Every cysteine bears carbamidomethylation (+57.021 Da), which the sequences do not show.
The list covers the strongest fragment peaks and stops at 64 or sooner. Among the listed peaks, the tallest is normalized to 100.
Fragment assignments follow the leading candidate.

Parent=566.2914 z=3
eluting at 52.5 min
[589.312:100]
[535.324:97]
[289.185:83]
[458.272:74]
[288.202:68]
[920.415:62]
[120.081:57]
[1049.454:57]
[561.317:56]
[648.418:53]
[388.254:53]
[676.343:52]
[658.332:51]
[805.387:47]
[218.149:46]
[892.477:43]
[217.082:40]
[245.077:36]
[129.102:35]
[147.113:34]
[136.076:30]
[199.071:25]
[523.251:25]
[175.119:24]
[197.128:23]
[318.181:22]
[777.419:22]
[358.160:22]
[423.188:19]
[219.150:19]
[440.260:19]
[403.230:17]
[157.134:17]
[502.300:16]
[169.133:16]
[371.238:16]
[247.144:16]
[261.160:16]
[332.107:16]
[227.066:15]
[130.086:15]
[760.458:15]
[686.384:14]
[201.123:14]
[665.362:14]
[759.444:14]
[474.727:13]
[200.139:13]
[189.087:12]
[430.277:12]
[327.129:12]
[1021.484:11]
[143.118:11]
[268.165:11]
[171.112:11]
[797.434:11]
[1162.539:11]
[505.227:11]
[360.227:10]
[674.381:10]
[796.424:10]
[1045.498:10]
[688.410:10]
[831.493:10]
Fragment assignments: 147.113 y1, 218.149 y2, 289.185 y3, 388.254 y4, 535.324 y5, 268.165 y5++, 892.477 y8, 371.238 b3, 458.272 b4, 589.312 b5, 676.343 b6, 805.387 b7, 920.415 b8, 1049.454 b9, 1162.539 b10, 129.102 y1-H2O, 130.086 y1-NH3, 200.139 y2-H2O, 201.123 y2-NH3, 759.444 y7-H2O, 440.260 b4-H2O, 658.332 b6-H2O, 430.277 a4, 561.317 a5, 143.118 int. VA-CO, 171.112 int. VA, 189.087 int. TS, 199.071 int. SE-H2O, 217.082 int. SE, 219.150 int. FV-CO, 227.066 int. ED-H2O, 245.077 int. ED, 247.144 int. FV, 261.160 int. LF, 318.181 int. FVA, 332.107 int. SED, 358.160 int. DEL, 360.227 int. LFV, 505.227 int. DELF, 120.081 imm. F
Call: RLTSMSEDELFVAAK
How sure: 99%
PTMs: none
Elemental formula: C73H121N19O25S
Precursor error: +1.3 ppm
Explained intensity: 74%
Cleavages seen: 12 of 14
Protein: Pyridoxal 5'-phosphate synthase subunit PdxS (pdxS, P9WII9)
Location: 178-192
Order not shown by the fragments: R1-T3

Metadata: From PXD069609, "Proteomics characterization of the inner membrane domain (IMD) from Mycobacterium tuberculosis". Source organism: Mycobacterium tuberculosis TBR27. The sample: material: inner membrane domain fraction; medium: Middlebrook 7H9 with OADC. Protein digestion was performed with trypsin. The mass spectrometer used for acquisition was Q Exactive.